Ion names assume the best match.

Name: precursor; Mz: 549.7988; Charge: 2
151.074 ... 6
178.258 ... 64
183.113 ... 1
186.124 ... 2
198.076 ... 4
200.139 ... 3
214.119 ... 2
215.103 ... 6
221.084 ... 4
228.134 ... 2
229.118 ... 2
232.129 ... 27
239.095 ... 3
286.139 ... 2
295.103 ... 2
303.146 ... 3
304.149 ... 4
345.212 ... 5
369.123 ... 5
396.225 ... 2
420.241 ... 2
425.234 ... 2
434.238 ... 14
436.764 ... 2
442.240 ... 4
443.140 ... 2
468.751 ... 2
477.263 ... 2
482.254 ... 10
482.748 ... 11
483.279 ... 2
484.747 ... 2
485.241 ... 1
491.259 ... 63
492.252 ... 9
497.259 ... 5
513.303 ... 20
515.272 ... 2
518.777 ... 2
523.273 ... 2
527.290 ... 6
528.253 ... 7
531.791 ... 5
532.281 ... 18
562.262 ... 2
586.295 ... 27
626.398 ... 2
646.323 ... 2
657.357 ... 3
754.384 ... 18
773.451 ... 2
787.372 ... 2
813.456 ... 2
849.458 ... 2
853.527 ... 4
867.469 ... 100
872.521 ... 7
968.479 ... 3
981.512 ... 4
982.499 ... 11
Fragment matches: {"y2": 232.129, "y3": 345.212, "y5": 513.303, "y7": 657.357, "y8": 813.456, "b3": 286.139, "b4": 442.240, "b6": 586.295, "b8": 754.384, "b9": 867.469, "b9²⁺": 434.238, "b10": 981.512, "b10²⁺": 491.259, "y2-H2O": 214.119, "y2-NH3": 215.103, "y10-H2O²⁺": 483.279, "b9-H2O": 849.458, "b9-H2O²⁺": 425.234, "b10-H2O²⁺": 482.254, "b10-NH3²⁺": 482.748, "int IN-CO": 200.139, "int IN": 228.134, "int PAIN": 396.225}
Top candidate: DAVRGSPAINV, 99%
Calculated mass: 1097.5829 Da; Matched intensity: 62%; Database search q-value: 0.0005; Protein match: Transthyretin (TTR, P02766); Residues: 38-48; Organism: Homo sapiens; Order not shown by the fragments: D1-V3, G5-S6, P7-A8

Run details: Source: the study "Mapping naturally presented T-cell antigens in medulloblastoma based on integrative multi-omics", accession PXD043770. The origin of the sample is Homo sapiens. Sample conditions: material: brain tumor tissue; clinical group: medulloblastoma; extract: HLA class I immunoprecipitation (W6/32). The peptides were not produced by a protease digestion step. Tandem mass spectra were obtained on Orbitrap Fusion Lumos by means of CID fragmentation.